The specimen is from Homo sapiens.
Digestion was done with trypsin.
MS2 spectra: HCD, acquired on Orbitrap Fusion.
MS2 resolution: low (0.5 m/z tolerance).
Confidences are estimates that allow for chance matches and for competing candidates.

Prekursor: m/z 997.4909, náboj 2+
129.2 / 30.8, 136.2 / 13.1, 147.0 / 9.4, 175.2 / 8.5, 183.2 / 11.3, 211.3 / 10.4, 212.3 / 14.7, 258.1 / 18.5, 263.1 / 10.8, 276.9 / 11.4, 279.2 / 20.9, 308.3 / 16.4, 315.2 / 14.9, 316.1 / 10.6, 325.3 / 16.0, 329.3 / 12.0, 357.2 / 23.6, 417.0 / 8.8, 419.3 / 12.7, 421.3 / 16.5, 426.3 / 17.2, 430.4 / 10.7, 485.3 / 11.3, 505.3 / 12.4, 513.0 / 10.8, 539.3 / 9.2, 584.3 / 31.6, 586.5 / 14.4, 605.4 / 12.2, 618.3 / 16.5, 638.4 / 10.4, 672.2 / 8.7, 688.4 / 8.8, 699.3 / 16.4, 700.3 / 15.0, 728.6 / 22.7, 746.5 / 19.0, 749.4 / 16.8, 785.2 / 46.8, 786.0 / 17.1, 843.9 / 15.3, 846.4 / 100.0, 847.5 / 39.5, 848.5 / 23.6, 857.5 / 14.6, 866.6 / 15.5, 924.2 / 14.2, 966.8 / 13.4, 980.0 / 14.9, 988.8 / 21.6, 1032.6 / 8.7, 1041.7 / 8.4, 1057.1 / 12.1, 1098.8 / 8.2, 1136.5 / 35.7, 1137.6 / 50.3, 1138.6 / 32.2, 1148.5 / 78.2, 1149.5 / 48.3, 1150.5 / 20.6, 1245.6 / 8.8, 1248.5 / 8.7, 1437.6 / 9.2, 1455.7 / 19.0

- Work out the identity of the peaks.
  136.2 is imm. Y | 183.2 is b2-NH3 | 263.1 is y2 | 426.3 is y3 | 505.3 is b5 | 539.3 is y4 | 618.3 is b6 | 728.6 is b14²⁺ or b7-H2O | 746.5 is b7 | 749.4 is y6 | 785.2 is b15²⁺ | 846.4 is y7 | 847.5 is y7 M+1 | 866.6 is b16²⁺ | 924.2 is b17²⁺ | 988.8 is parent-H2O²⁺ | 1148.5 is b11 | 1149.5 is b11 M+1 | 1245.6 is b12 | 1248.5 is y11 | 1455.7 is b14

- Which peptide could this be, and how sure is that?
  KAASFLKDDGDPPLLYDE
Confidence: confident